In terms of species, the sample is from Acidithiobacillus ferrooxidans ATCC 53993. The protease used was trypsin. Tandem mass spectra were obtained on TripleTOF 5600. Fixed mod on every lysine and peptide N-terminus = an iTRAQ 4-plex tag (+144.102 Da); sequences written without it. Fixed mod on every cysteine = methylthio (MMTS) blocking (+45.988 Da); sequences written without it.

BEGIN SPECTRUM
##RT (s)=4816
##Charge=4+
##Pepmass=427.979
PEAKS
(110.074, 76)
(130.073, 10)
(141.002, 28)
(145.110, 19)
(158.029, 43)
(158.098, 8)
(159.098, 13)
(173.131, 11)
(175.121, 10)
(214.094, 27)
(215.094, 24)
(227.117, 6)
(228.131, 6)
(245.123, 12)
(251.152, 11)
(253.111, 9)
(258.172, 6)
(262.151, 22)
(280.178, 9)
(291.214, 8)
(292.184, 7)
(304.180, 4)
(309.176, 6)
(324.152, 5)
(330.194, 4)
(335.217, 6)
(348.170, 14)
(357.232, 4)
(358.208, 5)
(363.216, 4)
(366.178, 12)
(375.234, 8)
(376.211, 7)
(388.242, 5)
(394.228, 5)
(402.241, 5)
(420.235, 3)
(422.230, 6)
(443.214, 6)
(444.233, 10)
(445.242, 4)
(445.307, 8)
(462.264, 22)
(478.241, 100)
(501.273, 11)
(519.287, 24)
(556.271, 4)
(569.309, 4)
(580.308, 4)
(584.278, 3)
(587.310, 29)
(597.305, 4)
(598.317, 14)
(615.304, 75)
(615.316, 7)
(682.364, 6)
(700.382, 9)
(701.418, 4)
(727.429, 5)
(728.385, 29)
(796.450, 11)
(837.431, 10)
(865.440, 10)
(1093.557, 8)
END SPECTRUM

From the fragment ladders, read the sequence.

Precursor m/z 427.979 at 4+ works out to 1707.887 Da neutral mass.

Beginning at water plus a proton (19.018), read the y ions from the C-terminus:
y1 175.121: +156.103 = R
y2 262.151: +87.030 = S
y3 375.234: +113.083 = L/I
y4 462.264: +87.030 = S
y5 519.287: +57.023 = G
From the final y ion to the full peptide (MH+): 1189.61 = a stretch that the mass alone does not identify

Reading from the N-terminal end, the b series starts at a proton (1.007):
b2 363.216: +362.209 = a gap consistent with A + F, after taking off the terminal +144.10
b3 478.241: +115.025 = D
b4 615.304: +137.063 = H
b5 728.385: +113.081 = L/I
b6 865.440: +137.055 = H
b8 1093.557: +228.117 = a gap consistent with D + L/I, or E + V

b 1093.557 plus y 519.287 differs from the neutral mass plus two protons by 97.06 = P

Together the steps give {362.209}DHLH{228.117}PGSLSR, with each open stretch written as its mass. Read L as L or I.

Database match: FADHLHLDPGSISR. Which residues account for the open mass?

362.209: [iTRAQ4plex]-FA, 362.208 by calculation
228.117: LD, 228.111 by calculation
The whole peptide comes to 1707.881 Da, against 1707.887 measured.

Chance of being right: 0.99
Ion assignments: 145.110 = cleaved tag; 175.121 = y1; 245.123 = y2-NH3; 251.152 = internal HL; 262.151 = y2; 335.217 = a2; 358.208 = y3-NH3; 363.216 = b2; 366.178 = internal DHL; 375.234 = y3; 445.242 = y4-NH3; 462.264 = y4; 478.241 = b3; 501.273 = y5-H2O; 519.287 = y5; 615.304 = b4; 615.316 = b10-H2O^2+; 728.385 = b5; 865.440 = b6; 1093.557 = b8